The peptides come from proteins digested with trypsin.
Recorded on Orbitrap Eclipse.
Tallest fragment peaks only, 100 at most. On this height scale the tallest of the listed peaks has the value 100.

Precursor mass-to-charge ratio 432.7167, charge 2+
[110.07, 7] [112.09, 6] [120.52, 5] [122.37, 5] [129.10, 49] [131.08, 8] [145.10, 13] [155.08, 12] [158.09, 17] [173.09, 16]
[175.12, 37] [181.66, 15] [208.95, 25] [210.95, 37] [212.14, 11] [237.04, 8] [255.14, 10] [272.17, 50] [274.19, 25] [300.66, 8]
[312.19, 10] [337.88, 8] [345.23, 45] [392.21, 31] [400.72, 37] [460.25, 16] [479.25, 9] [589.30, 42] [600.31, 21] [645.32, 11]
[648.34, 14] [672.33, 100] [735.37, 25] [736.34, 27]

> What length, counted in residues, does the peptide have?
The peptide is 7 residues long.

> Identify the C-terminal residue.
R, that is, arginine.

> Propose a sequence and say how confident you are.
KM[+15.9949]EDGLR, 99%

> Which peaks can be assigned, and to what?
112.09 [Imm-R-17]; 158.09 [y1-17]; 175.12 [y1]; 212.14 [b2-64]; 345.23 [y3]; 400.72 [p-64^2+]; 460.25 [y4]; 589.30 [y5]; 672.33 [y6-64]; 736.34 [y6]

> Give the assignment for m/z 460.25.
m/z 460.25 corresponds to y4, i.e. the last 4 residues (DGLR), charge 1+.

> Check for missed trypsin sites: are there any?
Missed cleavages: 1; C-terminal to K1.

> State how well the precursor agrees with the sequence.
The calculated m/z comes out at 432.7158, for an error of +2.0 ppm.

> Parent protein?
NADP-dependent alcohol dehydrogenase C (adhC, P9WQC5), residues 210 to 216.